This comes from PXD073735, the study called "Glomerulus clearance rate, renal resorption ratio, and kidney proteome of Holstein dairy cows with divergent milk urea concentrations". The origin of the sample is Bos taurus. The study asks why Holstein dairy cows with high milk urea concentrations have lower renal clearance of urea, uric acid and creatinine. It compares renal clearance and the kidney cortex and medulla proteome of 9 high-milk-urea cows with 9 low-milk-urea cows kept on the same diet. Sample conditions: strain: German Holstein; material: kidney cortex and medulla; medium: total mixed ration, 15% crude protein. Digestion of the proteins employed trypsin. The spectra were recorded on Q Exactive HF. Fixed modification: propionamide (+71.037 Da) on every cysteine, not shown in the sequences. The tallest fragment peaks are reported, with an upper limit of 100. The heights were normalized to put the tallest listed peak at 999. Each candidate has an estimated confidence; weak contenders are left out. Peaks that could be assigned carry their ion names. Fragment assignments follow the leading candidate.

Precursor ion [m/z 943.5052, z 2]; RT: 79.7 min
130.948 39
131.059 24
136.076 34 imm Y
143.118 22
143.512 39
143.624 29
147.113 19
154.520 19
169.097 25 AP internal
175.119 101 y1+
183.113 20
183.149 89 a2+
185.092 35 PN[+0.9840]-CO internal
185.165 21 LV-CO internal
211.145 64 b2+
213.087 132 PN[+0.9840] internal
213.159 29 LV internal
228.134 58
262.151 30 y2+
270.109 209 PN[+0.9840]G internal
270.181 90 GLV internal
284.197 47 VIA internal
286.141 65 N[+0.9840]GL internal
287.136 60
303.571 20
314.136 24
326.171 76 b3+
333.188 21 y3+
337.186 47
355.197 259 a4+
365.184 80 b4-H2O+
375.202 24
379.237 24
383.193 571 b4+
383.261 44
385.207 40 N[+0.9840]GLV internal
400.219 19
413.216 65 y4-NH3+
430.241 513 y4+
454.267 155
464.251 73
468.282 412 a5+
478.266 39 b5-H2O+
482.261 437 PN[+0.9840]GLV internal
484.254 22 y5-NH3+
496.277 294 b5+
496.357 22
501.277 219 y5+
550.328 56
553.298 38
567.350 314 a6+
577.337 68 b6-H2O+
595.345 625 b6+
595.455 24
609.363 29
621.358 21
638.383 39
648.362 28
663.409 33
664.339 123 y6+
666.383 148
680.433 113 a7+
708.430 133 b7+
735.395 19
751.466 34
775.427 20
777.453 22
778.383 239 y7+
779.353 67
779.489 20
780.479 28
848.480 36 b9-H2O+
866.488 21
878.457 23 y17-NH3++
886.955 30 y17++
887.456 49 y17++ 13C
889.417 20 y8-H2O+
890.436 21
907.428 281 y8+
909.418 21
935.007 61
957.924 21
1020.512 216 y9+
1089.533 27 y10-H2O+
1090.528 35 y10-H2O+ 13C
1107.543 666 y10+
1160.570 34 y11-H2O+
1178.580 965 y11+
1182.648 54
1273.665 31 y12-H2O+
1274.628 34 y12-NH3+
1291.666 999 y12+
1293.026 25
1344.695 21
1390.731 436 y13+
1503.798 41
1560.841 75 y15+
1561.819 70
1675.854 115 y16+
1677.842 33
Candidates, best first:
1. LPN[+0.9840]GLVIASLENYAPASR (0.99)
Molecular formula: C84H136N22O27; Monoisotopic mass: 1884.9945 Da; Error: +0.7 ppm; Backbone bonds with an ion: 17 of 17; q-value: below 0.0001; Observed mass: 1884.996 Da; Order taken from the database: none